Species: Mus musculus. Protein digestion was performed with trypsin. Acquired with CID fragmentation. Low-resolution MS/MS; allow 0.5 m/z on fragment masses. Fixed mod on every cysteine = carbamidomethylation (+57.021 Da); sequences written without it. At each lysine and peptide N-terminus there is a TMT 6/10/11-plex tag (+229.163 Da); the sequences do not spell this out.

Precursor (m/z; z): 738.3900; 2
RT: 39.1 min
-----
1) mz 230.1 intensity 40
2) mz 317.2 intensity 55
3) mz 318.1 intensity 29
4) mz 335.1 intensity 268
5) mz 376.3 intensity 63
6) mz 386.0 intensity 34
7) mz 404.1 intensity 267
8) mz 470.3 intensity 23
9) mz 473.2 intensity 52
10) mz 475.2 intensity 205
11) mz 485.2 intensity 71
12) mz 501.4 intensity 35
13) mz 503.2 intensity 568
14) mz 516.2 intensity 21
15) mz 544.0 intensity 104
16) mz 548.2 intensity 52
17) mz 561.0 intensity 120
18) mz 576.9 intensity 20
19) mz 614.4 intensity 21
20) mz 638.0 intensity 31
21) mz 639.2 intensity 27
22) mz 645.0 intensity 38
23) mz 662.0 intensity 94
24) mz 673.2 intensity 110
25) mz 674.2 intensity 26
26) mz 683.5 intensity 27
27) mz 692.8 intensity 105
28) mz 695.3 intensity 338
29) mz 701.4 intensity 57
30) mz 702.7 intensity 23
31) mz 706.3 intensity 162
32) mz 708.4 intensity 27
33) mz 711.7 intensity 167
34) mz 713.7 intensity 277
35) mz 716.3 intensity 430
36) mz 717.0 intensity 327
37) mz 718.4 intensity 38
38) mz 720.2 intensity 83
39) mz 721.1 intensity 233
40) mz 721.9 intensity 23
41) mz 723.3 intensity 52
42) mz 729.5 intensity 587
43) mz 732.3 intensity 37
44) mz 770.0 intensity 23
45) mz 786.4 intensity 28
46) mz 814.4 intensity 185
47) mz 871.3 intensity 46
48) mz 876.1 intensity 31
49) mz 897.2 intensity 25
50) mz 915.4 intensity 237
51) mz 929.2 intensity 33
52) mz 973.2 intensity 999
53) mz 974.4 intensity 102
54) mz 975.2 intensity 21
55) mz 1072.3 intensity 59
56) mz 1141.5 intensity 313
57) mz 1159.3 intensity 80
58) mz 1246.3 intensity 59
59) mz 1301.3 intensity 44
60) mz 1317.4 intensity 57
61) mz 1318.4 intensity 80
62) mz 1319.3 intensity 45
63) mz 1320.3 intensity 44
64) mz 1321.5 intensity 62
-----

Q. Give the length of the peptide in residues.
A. Residues: 11.

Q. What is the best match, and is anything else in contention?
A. SSVPTITPECR (99%)

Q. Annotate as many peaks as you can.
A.
335.1	y2+
376.3	a2+
386.0	b2-H2O+
404.1	b2+
475.2	a3+
485.2	b3-H2O+
503.2	b3+
544.0	y4-NH3+
561.0	y4+
645.0	y5-NH3+
662.0	y5+
673.2	a5+
701.4	b5+
729.5	precursor-H2O++
786.4	a6+
814.4	b6+
876.1	y7+
915.4	b7+
973.2	y8+
974.4	y8+ isotope
1072.3	y9+
1141.5	b9+
1159.3	y10+
1301.3	b10+

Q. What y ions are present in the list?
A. y2, y4, y5, y7, y8, y9 and y10.

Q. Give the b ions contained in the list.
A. b2, b3, b5, b6, b7, b9 and b10.